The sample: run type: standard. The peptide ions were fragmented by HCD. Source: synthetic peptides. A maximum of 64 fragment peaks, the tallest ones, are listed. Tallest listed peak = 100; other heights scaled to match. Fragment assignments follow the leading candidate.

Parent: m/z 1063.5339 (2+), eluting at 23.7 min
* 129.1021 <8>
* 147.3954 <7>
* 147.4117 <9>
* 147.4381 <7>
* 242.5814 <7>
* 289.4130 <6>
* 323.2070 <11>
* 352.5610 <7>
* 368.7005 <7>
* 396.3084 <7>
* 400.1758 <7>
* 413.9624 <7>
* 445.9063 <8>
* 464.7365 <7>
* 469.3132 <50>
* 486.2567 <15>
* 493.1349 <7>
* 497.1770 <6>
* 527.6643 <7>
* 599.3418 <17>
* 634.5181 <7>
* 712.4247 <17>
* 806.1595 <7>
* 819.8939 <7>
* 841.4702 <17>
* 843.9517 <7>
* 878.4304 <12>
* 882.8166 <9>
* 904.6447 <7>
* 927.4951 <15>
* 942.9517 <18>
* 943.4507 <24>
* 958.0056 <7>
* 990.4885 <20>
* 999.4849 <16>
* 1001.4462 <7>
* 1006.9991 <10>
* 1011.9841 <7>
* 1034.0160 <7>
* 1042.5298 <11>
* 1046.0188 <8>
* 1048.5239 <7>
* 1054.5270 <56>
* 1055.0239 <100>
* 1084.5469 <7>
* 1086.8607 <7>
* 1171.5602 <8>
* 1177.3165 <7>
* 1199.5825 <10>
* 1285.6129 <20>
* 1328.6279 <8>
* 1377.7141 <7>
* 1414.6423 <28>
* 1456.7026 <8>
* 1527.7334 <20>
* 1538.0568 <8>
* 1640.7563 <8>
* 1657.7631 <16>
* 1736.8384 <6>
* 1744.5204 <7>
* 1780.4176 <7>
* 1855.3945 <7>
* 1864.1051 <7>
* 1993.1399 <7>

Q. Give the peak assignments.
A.
469.3132: y4
927.4951: y8
1042.5298: y9 +D
1171.5602: y10 +E
1285.6129: y11 +N
1414.6423: y12 +E
1527.7334: y13 +L
878.4304: y15++ +DI
942.9517: y16++ +E
1006.9991: y17++ +K
486.2567: b4
599.3418: b5 +I
712.4247: b6 +L
841.4702: b7 +E
1084.5469: b9 +NE
1199.5825: b10 +D
1328.6279: b11 +E
1456.7026: b12 +Q
1657.7631: b14 +NS
990.4885: b17++ +PPK
129.1021: y1-H2O
1640.7563: b14-NH3
1054.5270: precursor-H2O++
1055.0239: precursor-NH3++
323.2070: PPK internal
943.4507: y16++ iso1

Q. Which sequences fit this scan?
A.
1. LKEDILENEDEQNSPPKK: 99%

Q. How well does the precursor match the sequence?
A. m/z (calc) = 1063.5342; error = -0.3 ppm.

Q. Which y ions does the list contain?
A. y4, y8, y9, y10, y11, y12, y13, y15, y16 and y17.

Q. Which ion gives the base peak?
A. m/z 1055.0239 is due to precursor-NH3++, that is, the whole peptide after loss of ammonia.

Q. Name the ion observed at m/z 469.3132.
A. The signal at m/z 469.3132 is annotated y4: the last 4 residues (PPKK), charge 1+.